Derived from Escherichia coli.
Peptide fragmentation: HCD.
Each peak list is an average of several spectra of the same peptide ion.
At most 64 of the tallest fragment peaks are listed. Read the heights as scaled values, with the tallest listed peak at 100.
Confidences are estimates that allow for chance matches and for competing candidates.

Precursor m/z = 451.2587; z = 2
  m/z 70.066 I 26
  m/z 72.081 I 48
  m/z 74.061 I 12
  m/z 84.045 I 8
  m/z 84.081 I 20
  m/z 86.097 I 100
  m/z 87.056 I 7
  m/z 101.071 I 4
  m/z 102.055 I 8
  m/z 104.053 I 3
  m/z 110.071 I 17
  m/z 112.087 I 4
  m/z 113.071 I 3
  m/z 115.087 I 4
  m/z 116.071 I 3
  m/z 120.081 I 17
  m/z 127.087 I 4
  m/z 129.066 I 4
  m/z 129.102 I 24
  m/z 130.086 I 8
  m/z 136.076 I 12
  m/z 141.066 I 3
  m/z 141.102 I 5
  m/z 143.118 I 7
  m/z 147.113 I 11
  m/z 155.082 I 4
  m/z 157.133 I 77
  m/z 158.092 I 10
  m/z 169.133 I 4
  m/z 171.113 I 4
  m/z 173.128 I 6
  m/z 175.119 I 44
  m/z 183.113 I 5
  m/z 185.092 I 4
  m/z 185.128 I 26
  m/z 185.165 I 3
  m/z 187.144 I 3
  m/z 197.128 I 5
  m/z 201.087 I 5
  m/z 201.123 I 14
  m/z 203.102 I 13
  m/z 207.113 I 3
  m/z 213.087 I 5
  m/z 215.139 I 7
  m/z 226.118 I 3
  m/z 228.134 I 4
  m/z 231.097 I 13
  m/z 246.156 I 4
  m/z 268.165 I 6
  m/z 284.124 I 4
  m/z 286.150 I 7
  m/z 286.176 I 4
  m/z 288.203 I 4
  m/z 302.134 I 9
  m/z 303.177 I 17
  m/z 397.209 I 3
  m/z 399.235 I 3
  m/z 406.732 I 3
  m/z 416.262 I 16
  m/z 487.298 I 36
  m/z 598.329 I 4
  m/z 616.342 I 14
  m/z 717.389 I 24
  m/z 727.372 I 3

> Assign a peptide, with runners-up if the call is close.
1. ALTEAIGAR: almost certain

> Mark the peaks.
y1 = 175.119 | y2 = 246.156 | y3 = 303.177 | y4 = 416.262 | y5 = 487.298 | y6 = 616.342 | y7 = 717.389 | b2 = 185.128 | b3 = 286.176 | y1-NH3 = 158.092 | y3-NH3 = 286.150 | y4-NH3 = 399.235 | y6-H2O = 598.329 | y8-H2O 2+ = 406.732 | b3-H2O = 268.165 | b4-H2O = 397.209 | a2 = 157.133 | internal GA-CO = 101.071 | internal GA = 129.066 | internal IG-CO = 143.118 | internal IG = 171.113 | internal LT-CO = 187.144 | internal LT-H2O = 197.128 | internal EA = 201.087 | internal TE-CO = 203.102 | internal TE-H2O = 213.087 | internal LT = 215.139 | internal TE = 231.097 | internal TEA-H2O = 284.124 | internal TEA = 302.134 | imm(T) = 74.061 | imm(E-H2O) = 84.045 | imm(L/I) = 86.097 | imm(E) = 102.055 | imm(R-NH3) = 112.087

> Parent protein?
DNA mismatch repair protein MutH (mutH, P06722), residues 192 to 200.